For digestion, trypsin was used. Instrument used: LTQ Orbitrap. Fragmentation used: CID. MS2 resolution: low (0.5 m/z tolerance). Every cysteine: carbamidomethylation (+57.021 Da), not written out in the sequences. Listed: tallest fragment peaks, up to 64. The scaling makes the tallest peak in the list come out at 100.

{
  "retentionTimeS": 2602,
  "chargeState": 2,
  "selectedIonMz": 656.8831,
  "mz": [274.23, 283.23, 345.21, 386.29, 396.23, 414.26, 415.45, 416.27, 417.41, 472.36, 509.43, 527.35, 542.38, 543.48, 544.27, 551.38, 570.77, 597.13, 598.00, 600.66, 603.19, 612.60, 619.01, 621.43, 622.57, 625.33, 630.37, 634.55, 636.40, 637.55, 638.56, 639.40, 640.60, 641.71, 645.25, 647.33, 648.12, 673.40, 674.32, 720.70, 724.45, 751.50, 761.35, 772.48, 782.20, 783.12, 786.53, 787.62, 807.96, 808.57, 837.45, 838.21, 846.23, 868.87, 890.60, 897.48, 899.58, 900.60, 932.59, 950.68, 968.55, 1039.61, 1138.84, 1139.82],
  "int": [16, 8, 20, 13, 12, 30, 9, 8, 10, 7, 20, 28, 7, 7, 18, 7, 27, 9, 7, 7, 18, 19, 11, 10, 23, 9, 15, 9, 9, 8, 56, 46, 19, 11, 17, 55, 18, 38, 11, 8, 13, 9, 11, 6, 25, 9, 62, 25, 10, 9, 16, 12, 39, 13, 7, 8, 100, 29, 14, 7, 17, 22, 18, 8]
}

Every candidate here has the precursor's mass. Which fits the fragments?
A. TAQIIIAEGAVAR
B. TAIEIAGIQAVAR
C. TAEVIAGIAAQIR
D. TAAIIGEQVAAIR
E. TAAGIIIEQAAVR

Result: E, TAAGIIIEQAAVR.

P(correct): 99%
Marked peaks: {"y8": 899.58, "y7": 786.53, "y6": 673.40, "b5": 414.26, "y8 iso1": 900.60, "b6": 527.35, "y7 iso1": 787.62, "b11": 1039.61, "b6-H2O": 509.43, "y3": 345.21, "y5": 544.27, "b10": 968.55, "y2": 274.23, "a5": 386.29, "b5-H2O": 396.23, "y6 iso1": 674.32, "b8-H2O": 751.50, "b5 iso1": 415.45, "b9": 897.48, "y4": 416.27, "b4-H2O": 283.23, "b10-H2O": 950.68}